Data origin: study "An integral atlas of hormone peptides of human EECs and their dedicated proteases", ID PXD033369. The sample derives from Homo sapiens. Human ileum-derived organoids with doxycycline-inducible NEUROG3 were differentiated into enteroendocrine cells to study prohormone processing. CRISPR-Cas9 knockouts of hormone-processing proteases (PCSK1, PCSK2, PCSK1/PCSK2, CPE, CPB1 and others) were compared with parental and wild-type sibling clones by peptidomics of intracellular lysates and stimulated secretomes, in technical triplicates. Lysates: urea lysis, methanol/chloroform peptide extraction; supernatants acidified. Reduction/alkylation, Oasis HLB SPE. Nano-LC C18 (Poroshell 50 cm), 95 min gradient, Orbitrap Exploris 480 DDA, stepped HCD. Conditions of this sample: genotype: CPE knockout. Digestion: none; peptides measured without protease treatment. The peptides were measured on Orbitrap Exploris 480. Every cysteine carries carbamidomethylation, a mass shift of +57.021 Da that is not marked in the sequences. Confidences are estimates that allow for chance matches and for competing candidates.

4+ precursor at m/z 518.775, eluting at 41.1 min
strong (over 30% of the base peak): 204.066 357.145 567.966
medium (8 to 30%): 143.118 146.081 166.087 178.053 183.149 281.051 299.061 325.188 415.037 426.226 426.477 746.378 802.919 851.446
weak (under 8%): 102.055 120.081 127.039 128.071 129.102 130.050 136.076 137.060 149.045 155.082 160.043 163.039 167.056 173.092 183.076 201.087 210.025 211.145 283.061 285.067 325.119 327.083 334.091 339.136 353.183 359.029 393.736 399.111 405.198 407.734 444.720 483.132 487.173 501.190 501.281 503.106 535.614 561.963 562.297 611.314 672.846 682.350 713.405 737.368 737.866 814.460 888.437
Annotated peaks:
102.06,a1
130.05,y1-H2O
136.08,imm. Y
173.09,a2
183.08,b2-H2O
201.09,b2
353.18,b4-H2O
405.20,y3
444.72,y7^2
535.61,y13^3
567.97,y14^3
682.35,y11^2
737.37,y12-H2O^2
737.87,y12-NH3^2
746.38,y12^2
802.92,y13^2
851.45,y14^2
888.44,y7
Putative peptide: EAGLPLQVRGYPEEKKEE (90%)
Formula: C91H146N24O31; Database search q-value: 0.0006; Source protein: Chromogranin-A (CHGA, P10645); Taxon: Homo sapiens; Precursor neutral mass: 2071.071 Da; Order not shown by the fragments: E1-A2, G3-L4, V8-Y11, P12-K15, K16-E18